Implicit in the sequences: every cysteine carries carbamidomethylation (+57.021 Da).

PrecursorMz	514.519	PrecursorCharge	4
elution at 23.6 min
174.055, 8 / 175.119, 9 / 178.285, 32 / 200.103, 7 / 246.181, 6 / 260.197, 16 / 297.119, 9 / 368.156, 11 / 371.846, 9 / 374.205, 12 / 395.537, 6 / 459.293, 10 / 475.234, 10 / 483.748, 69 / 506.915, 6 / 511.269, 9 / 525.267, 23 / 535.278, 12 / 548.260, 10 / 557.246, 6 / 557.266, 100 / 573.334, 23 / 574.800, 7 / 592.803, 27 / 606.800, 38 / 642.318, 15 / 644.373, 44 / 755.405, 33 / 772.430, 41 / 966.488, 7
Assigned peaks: 200.103: int(AQ), 260.197: y2, 368.156: int(ETH), 371.846: b9^3, 459.293: y4, 475.234: b8-NH3^2, 483.748: b8^2, 548.260: b9-H2O^2, 557.266: b9^2, 573.334: y5, 606.800: b10^2, 642.318: b11^2, 644.373: y6, 755.405: y7-NH3, 772.430: y7, 966.488: b8
Match: KIETHLEDM[+15.9949]VAQANAQLK
Confidence: probable
PTMs: oxidation on M9
Theoretical neutral mass: 2054.0466 Da
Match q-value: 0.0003
Organism: Escherichia coli

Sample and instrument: Taxonomy: Escherichia coli. The sample: run type: fraction series; strain: K12; material: affinity pull-down eluate from cell lysate; genotype: SPA-tagged yacL; treatment: anti-FLAG pull-down, bait YacL; extract: sulfo-SDA crosslinked tryptic peptides, peptide size exclusion fraction; fraction: SEC fraction 08. Protein cleavage by trypsin. What were the spectra measured on? Orbitrap Fusion Lumos.